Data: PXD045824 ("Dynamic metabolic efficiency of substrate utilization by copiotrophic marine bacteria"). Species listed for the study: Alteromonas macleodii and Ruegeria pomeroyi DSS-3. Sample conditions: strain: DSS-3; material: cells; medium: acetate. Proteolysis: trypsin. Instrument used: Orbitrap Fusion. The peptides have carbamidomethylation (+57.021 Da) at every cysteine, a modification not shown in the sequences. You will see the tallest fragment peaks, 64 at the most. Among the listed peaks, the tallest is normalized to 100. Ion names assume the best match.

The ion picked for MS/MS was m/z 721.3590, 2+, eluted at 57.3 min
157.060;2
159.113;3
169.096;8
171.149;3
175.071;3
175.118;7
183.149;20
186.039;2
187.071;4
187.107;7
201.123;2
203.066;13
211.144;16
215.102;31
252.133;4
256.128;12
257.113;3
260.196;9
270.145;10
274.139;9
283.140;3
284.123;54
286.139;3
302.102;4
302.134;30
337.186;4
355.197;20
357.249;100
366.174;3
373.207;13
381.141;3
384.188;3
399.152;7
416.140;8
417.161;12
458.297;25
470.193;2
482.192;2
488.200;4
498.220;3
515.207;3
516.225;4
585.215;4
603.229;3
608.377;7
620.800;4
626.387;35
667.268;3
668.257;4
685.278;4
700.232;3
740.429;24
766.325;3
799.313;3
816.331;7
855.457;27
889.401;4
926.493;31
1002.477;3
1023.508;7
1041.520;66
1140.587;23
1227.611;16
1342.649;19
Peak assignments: {"169.096": "int(PA)", "175.071": "int(N(deam)S-CO)", "183.149": "int(PI-CO)", "187.071": "int(DA)", "187.107": "a2", "203.066": "int(N(deam)S)", "211.144": "int(PI)", "215.102": "b2", "252.133": "int(PAT-H2O)", "260.196": "y2", "270.145": "int(PAT)", "274.139": "a3", "283.140": "int(NPA)", "284.123": "b3-H2O", "286.139": "int(VDA)", "302.134": "b3", "357.249": "y3", "384.188": "int(NPAT)", "416.140": "int(DADN)", "417.161": "int(N(deam)SVD)", "458.297": "y4", "498.220": "b5-H2O", "516.225": "b5", "608.377": "y6-H2O", "626.387": "y6", "740.429": "y7", "799.313": "b8-NH3", "816.331": "b8", "855.457": "y8", "926.493": "y9", "1023.508": "y10-H2O", "1041.520": "y10", "1140.587": "y11", "1227.611": "y12", "1342.649": "y13"}
Interpretation: VN(deam)SVDADNPATPIK [99%]
Calculated monoisotopic mass: 1440.7096 Da
Error: -4.3 ppm
Backbone bonds with an ion: 11 of 13
Protein match: Polyamine ABC trasnporter, periplasmic polyamine-binding protein (SPO3473, Q5LMT9)
Location: 53-66
Species: Ruegeria pomeroyi